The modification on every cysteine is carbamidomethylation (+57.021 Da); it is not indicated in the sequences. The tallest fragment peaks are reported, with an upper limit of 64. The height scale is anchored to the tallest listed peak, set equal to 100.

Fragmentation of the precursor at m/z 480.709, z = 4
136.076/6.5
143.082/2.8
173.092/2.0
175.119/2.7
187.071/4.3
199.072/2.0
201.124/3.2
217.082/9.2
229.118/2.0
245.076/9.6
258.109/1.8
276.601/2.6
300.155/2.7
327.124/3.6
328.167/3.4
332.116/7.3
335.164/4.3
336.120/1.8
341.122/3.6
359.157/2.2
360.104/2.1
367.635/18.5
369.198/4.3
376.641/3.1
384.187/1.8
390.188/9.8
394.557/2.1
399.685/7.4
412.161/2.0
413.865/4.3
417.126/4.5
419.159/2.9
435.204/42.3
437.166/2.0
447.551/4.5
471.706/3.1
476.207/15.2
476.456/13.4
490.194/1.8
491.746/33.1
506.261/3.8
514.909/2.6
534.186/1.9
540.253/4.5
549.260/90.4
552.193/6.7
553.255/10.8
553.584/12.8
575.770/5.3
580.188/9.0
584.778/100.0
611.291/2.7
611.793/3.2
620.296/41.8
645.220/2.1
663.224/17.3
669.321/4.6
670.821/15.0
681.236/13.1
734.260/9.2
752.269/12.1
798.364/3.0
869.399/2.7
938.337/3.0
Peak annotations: y1 at 175.119, y3 at 369.198, y4 at 506.261, y5 at 669.321, y5 2+ at 335.164, y6 at 798.364, y6 2+ at 399.685, y7 at 869.399, y7 2+ at 435.204, y8 2+ at 491.746, y8 3+ at 328.167, y9 2+ at 549.260, y10 2+ at 584.778, y10 3+ at 390.188, y11 2+ at 620.296, y11 3+ at 413.865, y12 2+ at 670.821, y12 3+ at 447.551, b2 at 245.076, b3 at 360.104, b4 at 417.126, b5 at 580.188, b6 at 681.236, b7 at 752.269, b9 at 938.337, y9-H2O 2+ at 540.253, y10-H2O 2+ at 575.770, y11-H2O 2+ at 611.291, b6-H2O at 663.224, b7-H2O at 734.260, a2 at 217.082, a5 at 552.193, parent-H2O 4+ at 476.207, parent-NH3 4+ at 476.456, AA internal at 143.082, TA internal at 173.092, AD internal at 187.071, DL-CO internal at 201.124, DL internal at 229.118, AAD internal at 258.109, ADL internal at 300.155, DGY internal at 336.120, TAAD internal at 359.157, DGYT internal at 437.166, Y immonium at 136.076, y11-H2O 2+ isotope at 611.793
Suggested sequence: DEDGYTAADLAEYHGHR
Est. probability: 0.99
Modifications: none
Intensity explained: 87%
Order not shown by the fragments: D1-E2, G15-H16

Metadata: The sample: run type: standard. Fragmented by HCD. Material: synthetic peptides.